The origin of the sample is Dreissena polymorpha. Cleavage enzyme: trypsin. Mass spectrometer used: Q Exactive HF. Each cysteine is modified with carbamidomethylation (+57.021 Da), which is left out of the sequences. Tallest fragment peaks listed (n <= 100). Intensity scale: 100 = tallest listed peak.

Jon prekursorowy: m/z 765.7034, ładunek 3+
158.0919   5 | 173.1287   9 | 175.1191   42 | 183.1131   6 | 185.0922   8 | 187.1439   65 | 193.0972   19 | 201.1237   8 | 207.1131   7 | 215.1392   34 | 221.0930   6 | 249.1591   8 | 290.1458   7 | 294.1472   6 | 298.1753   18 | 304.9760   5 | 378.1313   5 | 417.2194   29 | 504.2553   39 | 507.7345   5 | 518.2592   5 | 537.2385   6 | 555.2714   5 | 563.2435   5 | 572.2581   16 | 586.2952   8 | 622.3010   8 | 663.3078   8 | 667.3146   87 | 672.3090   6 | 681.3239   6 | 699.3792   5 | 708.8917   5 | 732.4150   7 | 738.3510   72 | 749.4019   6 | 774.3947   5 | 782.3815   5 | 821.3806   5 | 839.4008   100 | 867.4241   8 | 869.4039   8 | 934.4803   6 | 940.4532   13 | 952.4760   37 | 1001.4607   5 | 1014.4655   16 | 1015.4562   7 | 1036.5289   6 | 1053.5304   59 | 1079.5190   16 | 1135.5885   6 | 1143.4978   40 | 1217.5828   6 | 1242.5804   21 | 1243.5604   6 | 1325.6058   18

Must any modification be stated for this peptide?
The answer is yes: oxidation on M9.

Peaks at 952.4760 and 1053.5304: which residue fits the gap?
Observed difference: 101.0544. Matching residue: threonine (T). Residue mass: 101.0477.

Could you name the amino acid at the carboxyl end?
It is arginine (R).

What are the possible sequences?
TLIEHGDTM(+15.99)EVTLTAYSGGQR (prob. 0.99)

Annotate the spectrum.
175.1191 = y1 | 417.2194 = y4 | 504.2553 = y5 | 667.3146 = y6 | 738.3510 = y7 | 839.4008 = y8 | 952.4760 = y9 | 1053.5304 = y10 | 215.1392 = b2 | 867.4241 = b8 | 1014.4655 = b9 | 507.7345 = b9++ | 1143.4978 = b10 | 572.2581 = b10++ | 1242.5804 = b11 | 672.3090 = b12++ | 158.0919 = y1-NH3 | 821.3806 = y8-H2O | 934.4803 = y9-H2O | 518.2592 = y10-H2O++ | 1135.5885 = y11-NH3 | 563.2435 = b10-H2O++ | 1325.6058 = b12-H2O | 663.3078 = b12-H2O++ | 187.1439 = a2 | 173.1287 = internal VT-CO | 183.1131 = internal VT-H2O | 201.1237 = internal VT | 378.1313 = internal TM(+15.99)E

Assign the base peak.
m/z 839.4008 corresponds to y8, i.e. the last 8 residues (TAYSGGQR), charge 1+.

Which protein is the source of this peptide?
Uncharacterized protein (DPMN_059662, A0A9D4HGV9), residues 286 to 306.

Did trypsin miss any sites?
None.

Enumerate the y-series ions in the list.
y1, y4, y5, y6, y7, y8, y9 and y10.